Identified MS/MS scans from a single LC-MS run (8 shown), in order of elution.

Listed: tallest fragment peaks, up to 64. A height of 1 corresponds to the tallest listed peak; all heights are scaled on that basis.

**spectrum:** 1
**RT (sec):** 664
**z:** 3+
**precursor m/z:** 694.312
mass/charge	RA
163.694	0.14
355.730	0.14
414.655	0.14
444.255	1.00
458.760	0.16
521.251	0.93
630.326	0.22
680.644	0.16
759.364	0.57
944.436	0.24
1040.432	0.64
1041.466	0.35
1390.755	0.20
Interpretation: ASASSQHADGQPGQEADPTAR, probability 0.90
Modified residues: none
Intensity explained: 74%
Organism: Paracoccus denitrificans
Neutral mass: 2079.914 Da
Residues the ladder does not order: A1-Q11, G13-Q14, A16-D17, P18-R21
Explained peaks: 444.255 is y4; 521.251 is y10²⁺; 1040.432 is b11; 759.364 is y7; 944.436 is y9; 630.326 is y6

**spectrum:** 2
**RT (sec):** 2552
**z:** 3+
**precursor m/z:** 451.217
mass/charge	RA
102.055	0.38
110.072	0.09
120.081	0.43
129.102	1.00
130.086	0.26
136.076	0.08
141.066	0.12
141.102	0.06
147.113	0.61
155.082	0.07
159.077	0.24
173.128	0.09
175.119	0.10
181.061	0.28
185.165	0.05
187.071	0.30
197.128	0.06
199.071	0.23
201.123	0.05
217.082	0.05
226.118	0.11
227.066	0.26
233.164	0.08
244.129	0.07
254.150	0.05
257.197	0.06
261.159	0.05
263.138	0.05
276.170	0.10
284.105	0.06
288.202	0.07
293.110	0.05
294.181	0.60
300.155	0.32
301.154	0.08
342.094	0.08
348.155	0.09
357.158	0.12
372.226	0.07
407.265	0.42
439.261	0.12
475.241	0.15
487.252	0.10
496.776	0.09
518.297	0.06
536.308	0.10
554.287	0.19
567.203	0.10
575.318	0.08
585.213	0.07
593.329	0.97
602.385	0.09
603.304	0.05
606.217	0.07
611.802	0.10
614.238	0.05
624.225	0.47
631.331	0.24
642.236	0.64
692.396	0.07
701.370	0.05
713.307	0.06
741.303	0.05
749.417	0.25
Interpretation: EDDDKGVGELFK, probability 0.99
Modified residues: none
Intensity explained: 70%
Organism: Paracoccus denitrificans
Neutral mass: 1350.629 Da
Residues the ladder does not order: none
Explained peaks: 129.102 is y1-H2O; 593.329 is y5; 642.236 is b6-H2O; 147.113 is y1; 294.181 is y2; 120.081 is immonium F; 407.265 is y3; 102.055 is a1; 300.155 is internal GEL; 187.071 is internal GE; 130.086 is y1-NH3; 227.066 is b2-H2O; 749.417 is y7; 159.077 is internal GE-CO; 554.287 is y10²⁺; 439.261 is y8²⁺; 536.308 is y4; 276.170 is y2-H2O; 611.802 is y11²⁺; 496.776 is y9²⁺; 575.318 is y5-H2O; 233.164 is internal LF-CO; 342.094 is b3-H2O; 585.213 is b5-H2O; 692.396 is y6; 244.129 is internal DK; 518.297 is y4-H2O; 217.082 is a2; 741.303 is b7-H2O; 293.110 is b5-H2O²⁺; 261.159 is internal LF

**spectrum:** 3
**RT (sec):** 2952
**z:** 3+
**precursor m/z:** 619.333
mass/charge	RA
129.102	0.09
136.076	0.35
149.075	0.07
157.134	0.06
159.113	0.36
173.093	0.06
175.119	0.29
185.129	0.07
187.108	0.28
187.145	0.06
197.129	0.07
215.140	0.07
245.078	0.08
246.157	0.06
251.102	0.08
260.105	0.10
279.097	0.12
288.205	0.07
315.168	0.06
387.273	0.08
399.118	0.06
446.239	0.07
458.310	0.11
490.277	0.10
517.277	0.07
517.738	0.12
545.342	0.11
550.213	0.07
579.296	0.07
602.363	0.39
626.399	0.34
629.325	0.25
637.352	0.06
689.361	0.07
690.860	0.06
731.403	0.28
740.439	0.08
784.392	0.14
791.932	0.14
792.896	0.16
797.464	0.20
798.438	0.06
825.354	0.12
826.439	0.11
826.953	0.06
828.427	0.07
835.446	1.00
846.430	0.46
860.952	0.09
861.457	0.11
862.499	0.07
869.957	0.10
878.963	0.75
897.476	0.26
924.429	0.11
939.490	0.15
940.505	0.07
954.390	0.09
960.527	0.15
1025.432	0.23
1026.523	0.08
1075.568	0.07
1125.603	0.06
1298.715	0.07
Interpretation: VSSGARPELIDEGSAVIR, probability 0.99
Modified residues: none
Intensity explained: 53%
Organism: Paracoccus denitrificans
Neutral mass: 1854.977 Da
Residues the ladder does not order: G4-E8
Explained peaks: 835.446 is y16²⁺; 878.963 is y17²⁺; 846.430 is y8; 602.363 is y6; 159.113 is a2; 175.119 is y1; 187.108 is b2; 731.403 is y7; 897.476 is b9; 791.932 is y15²⁺; 784.392 is b8; 545.342 is y5; 826.439 is y16-H2O²⁺; 458.310 is y4; 869.957 is y17-H2O²⁺; 245.078 is internal DE; 387.273 is y3; 288.205 is y2; 828.427 is y8-H2O; 1125.603 is b11; 315.168 is internal GSAV
Another precursor seems to contribute: YDYGNPAALVR, charge 2, m/z 619.81; its peaks: 279.097 is b2; 626.399 is y6; 740.439 is y7; 797.464 is y8; 960.527 is y9

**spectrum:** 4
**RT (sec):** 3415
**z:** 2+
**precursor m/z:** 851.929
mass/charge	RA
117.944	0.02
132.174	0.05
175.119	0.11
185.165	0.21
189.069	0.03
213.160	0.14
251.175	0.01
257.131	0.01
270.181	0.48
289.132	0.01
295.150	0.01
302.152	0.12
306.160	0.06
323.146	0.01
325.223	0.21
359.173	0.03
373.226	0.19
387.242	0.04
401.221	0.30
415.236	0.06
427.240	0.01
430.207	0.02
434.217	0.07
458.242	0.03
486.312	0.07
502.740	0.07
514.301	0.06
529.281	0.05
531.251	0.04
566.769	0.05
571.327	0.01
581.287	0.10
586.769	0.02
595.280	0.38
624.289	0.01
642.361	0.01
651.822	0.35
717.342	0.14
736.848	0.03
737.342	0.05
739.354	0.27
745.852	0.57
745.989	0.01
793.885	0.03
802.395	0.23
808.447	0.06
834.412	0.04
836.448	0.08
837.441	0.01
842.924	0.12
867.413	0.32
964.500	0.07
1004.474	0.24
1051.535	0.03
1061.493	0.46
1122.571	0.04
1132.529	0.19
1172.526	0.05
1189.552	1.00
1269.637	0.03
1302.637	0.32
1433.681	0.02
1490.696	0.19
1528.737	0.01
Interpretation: VLGMIGAGHQSAFQMR, probability 0.99
Modified residues: none
Intensity explained: 93%
Organism: Paracoccus denitrificans
Neutral mass: 1701.843 Da
Residues the ladder does not order: none
Explained peaks: 1189.552 is y11; 745.852 is y14²⁺; 270.181 is b3; 1061.493 is y9; 595.280 is y11²⁺; 651.822 is y12²⁺; 1302.637 is y12; 867.413 is y7; 401.221 is b4; 739.354 is y6; 1004.474 is y8; 802.395 is y15²⁺; 185.165 is a2; 1490.696 is y14; 373.226 is a4; 1132.529 is y10; 717.342 is y13²⁺; 213.160 is b2; 302.152 is internal LGM; 842.924 is precursor-H2O²⁺; 175.119 is y1; 581.287 is y4; 836.448 is b9; 502.740 is y8²⁺; 964.500 is b10; 434.217 is y3; 486.312 is a5; 514.301 is b5; 808.447 is a9; 415.236 is internal LGMI; 306.160 is y2; 1172.526 is y11-NH3; 566.769 is y10²⁺; 737.342 is y14-NH3²⁺; 531.251 is y9²⁺; 1122.571 is b12; 1269.637 is b13; 1051.535 is b11; 736.848 is y14-H2O²⁺; 793.885 is y15-NH3²⁺; 359.173 is internal GMIG; 189.069 is internal GM; 1433.681 is y13; 586.769 is y11-NH3²⁺; 289.132 is y2-NH3; 642.361 is b7; 323.146 is internal GHQ; 1528.737 is b15; 571.327 is b6

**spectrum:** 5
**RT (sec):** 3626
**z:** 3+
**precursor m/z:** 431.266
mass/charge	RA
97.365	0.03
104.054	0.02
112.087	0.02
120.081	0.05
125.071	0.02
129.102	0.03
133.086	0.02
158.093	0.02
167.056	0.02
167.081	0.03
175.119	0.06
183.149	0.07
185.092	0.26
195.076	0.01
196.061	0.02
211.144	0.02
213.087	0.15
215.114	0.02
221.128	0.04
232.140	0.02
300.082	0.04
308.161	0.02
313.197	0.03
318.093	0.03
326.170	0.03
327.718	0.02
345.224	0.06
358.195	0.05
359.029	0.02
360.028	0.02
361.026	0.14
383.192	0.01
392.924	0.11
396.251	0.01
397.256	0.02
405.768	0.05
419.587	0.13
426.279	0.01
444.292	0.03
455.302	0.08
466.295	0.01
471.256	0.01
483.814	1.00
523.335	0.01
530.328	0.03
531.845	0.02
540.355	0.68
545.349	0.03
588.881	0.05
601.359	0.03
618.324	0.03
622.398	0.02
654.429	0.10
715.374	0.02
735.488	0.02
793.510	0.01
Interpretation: DPLGVRPLVLGR, probability 0.99
Modified residues: none
Intensity explained: 77%
Organism: Paracoccus denitrificans
Neutral mass: 1290.776 Da
Residues the ladder does not order: P7-L8
Explained peaks: 483.814 is y9²⁺; 540.355 is y10²⁺; 185.092 is a2; 213.087 is b2; 392.924 is y11³⁺; 654.429 is y6; 455.302 is y8²⁺; 183.149 is internal PL-CO; 175.119 is y1; 345.224 is y3; 588.881 is y11²⁺; 405.768 is y7²⁺; 313.197 is internal GVR; 444.292 is y4; 326.170 is b3; 531.845 is y10-NH3²⁺; 232.140 is y2; 158.093 is y1-NH3; 308.161 is b3-H2O; 397.256 is y7-NH3²⁺; 327.718 is y6²⁺; 112.087 is immonium R-NH3; 211.144 is internal PL; 215.114 is y2-NH3; 426.279 is y4-H2O; 195.076 is b2-H2O; 383.192 is b4; 523.335 is internal PLGVR; 793.510 is y7-NH3

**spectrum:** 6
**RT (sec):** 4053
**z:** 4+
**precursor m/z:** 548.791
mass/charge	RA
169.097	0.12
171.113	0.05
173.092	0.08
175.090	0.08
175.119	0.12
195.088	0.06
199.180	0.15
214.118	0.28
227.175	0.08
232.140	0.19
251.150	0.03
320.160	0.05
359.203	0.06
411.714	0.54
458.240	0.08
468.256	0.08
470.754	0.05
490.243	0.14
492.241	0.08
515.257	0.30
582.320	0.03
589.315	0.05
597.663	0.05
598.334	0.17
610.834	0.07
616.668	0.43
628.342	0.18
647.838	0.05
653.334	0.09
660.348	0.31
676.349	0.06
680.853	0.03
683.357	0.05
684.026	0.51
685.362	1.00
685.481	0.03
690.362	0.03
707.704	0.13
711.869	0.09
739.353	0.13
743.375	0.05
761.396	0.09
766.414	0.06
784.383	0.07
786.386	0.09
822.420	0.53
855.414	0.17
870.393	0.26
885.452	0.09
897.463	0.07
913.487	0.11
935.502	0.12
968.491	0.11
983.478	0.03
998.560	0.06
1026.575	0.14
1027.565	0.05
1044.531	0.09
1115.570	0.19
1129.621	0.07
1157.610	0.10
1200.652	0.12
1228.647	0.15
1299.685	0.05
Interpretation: AAAMGLRPGGDIFIHGLGPEGR, probability 0.99
Modified residues: none
Intensity explained: 57%
Organism: Paracoccus denitrificans
Neutral mass: 2191.135 Da
Residues the ladder does not order: L6-R7, P8-D11, I12-F13, L17-G18, P19-E20
Explained peaks: 685.362 is y7; 411.714 is y8²⁺; 822.420 is y8; 684.026 is y20³⁺; 616.668 is y18³⁺; 660.348 is y19³⁺; 214.118 is b3; 232.140 is y2; 628.342 is y6; 598.334 is y11²⁺; 490.243 is b11-H2O²⁺; 707.704 is y21³⁺; 175.119 is y1; 935.502 is y9; 761.396 is y15²⁺; 468.256 is y9²⁺; 458.240 is y4; 195.088 is internal HG; 597.663 is y17³⁺; 171.113 is internal GL; 251.150 is internal IH
Another precursor seems to contribute: TAFMQGDLSTVMSPR, charge 3, m/z 547.60; its peaks: 173.092 is b2; 320.160 is b3; 359.203 is y3; 589.315 is y5; 690.362 is y6

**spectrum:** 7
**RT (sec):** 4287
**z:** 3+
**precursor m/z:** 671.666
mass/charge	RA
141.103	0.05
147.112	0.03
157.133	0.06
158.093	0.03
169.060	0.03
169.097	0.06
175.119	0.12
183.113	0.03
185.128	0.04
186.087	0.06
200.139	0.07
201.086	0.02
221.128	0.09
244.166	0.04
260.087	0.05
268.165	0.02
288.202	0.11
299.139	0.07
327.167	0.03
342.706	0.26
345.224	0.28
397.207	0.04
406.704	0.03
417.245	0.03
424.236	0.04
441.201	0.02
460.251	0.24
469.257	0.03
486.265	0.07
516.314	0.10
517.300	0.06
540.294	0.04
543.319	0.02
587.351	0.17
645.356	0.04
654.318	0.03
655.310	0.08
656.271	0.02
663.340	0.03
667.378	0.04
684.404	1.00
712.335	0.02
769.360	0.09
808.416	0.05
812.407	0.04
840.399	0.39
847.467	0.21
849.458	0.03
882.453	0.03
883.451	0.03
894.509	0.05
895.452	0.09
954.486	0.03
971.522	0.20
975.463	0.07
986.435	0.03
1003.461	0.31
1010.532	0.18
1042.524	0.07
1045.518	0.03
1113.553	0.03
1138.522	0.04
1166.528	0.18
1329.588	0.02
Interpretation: ALFHADNAYYYPAVELR, probability 0.99
Modified residues: none
Intensity explained: 65%
Organism: Paracoccus denitrificans
Neutral mass: 2011.976 Da
Residues the ladder does not order: A1-L2, F3-H4, D6-N7
Explained peaks: 684.404 is y6; 840.399 is b8; 1003.461 is b9; 342.706 is y6²⁺; 847.467 is y7; 1010.532 is y8; 1166.528 is b10; 587.351 is y5; 175.119 is y1; 288.202 is y2; 516.314 is y4; 769.360 is b7; 975.463 is a9; 169.097 is internal PA; 157.133 is a2; 186.087 is internal NA; 141.103 is internal PA-CO; 185.128 is b2; 812.407 is a8; 540.294 is b5; 667.378 is y6-NH3; 424.236 is y7²⁺; 397.207 is internal PAVE; 417.245 is y3; 986.435 is b9-NH3; 469.257 is b4; 158.093 is y1-NH3; 1329.588 is b11; 268.165 is internal PAV

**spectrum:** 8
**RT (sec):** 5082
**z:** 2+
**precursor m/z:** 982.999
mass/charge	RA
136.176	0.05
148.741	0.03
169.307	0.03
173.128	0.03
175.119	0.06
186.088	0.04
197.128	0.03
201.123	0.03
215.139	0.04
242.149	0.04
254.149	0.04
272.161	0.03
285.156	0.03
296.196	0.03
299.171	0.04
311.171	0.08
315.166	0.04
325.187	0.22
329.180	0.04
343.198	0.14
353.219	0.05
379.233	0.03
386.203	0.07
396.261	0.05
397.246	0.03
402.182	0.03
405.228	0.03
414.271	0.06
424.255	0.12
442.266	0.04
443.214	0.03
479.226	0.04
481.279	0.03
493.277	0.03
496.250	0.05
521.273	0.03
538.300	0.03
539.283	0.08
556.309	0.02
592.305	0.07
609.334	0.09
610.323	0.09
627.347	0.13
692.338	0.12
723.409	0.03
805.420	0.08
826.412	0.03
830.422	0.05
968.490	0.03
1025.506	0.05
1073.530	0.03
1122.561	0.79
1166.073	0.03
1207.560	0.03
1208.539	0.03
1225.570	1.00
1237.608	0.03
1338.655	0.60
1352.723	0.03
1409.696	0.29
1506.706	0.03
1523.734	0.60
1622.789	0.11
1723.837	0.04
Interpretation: AGITVNAICPGYIGTEMVR, probability 0.90
Organism: Paracoccus denitrificans
Neutral mass: 1963.983 Da
Explained peaks: 1225.570 is y11; 1122.561 is y10; 1338.655 is y12; 1523.734 is y14; 1409.696 is y13; 325.187 is b4-H2O; 343.198 is b4; 627.347 is b7; 424.255 is b5-H2O; 692.338 is y6; 1622.789 is y15; 610.323 is b7-NH3; 609.334 is b7-H2O; 805.420 is y7; 539.283 is b6-NH3; 386.203 is internal TVNA; 175.119 is y1; 414.271 is a5; 1025.506 is y9; 242.149 is b3; 442.266 is b5; 299.171 is internal NAI; 254.149 is internal GIT-H2O; 315.166 is internal TVN; 186.088 is internal NA; 215.139 is internal IT; 1723.837 is y16; 1506.706 is y14-NH3; 173.128 is internal TV-CO; 405.228 is y3; 538.300 is b6-H2O; 201.123 is internal TV; 1207.560 is y11-H2O; 197.128 is internal IT-H2O; 285.156 is internal VNA; 968.490 is y8; 402.182 is internal NAIC; 272.161 is internal GIT; 723.409 is b8-NH3; 826.412 is b9-NH3; 1208.539 is y11-NH3; 556.309 is b6

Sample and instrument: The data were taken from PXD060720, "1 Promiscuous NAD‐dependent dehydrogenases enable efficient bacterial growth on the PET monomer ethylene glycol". Source species: Paracoccus denitrificans SD1. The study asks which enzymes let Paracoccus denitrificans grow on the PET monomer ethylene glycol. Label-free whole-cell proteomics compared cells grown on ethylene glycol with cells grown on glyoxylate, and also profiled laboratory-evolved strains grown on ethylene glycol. Recorded for this sample: material: cells. The sample was digested using trypsin. These are HCD spectra acquired on Orbitrap Exploris 480.